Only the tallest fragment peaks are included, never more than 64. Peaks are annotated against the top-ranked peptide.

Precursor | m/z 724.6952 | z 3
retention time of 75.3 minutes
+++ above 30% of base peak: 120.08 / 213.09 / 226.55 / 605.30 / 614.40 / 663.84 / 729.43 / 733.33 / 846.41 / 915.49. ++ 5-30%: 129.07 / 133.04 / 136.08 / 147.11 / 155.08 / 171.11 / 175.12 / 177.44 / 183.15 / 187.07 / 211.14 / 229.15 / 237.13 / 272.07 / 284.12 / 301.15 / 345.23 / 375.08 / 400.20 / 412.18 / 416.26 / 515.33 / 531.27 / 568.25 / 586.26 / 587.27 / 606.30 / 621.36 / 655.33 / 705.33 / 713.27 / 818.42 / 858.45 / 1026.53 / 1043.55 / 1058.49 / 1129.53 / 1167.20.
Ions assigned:
- 120.08: immonium F
- 129.07: internal AG
- 136.08: immonium Y
- 171.11: internal VA
- 175.12: y1
- 183.15: internal LP-CO
- 187.07: internal GE
- 211.14: internal LP
- 213.09: internal PN(deam)
- 237.13: b2
- 284.12: internal PN(deam)A
- 345.23: y3
- 400.20: b3
- 412.18: internal PN(deam)AQ
- 416.26: y4
- 515.33: y5
- 568.25: b5-H2O
- 586.26: b5
- 606.30: y12-H2O^2
- 614.40: y6
- 655.33: y13-NH3^2
- 663.84: y13^2
- 705.33: a6
- 729.43: y7
- 733.33: b6
- 818.42: a7
- 846.41: b7
- 915.49: y9
- 1026.53: y10-NH3
- 1043.55: y10
- 1058.49: b9
- 1129.53: b10
Top candidate: VHYGEFLPN(deam)AQGEDVVAGIR [95%]
PTMs: deamidation on N9
Formula: C97H146N26O31
Backbone bonds with an ion: 14 of 19
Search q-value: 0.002
From protein: Pyruvate, phosphate dikinase (CBS1_01605, A0ABX5QQD2)
Residues: 272-291
Taxon: Fervidobacterium changbaicum
Measured neutral mass: 2171.064 Da
Order not shown by the fragments: V1-H2, G4-E5, P8-N9, G12-E13, G18-I19

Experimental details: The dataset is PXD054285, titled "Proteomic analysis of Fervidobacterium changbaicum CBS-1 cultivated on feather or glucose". The sample material stems from Fervidobacterium changbaicum. The sample: strain: CBS-1; genome: CP026721. Peptides were generated by digestion with trypsin. Spectra from Orbitrap Exploris 480.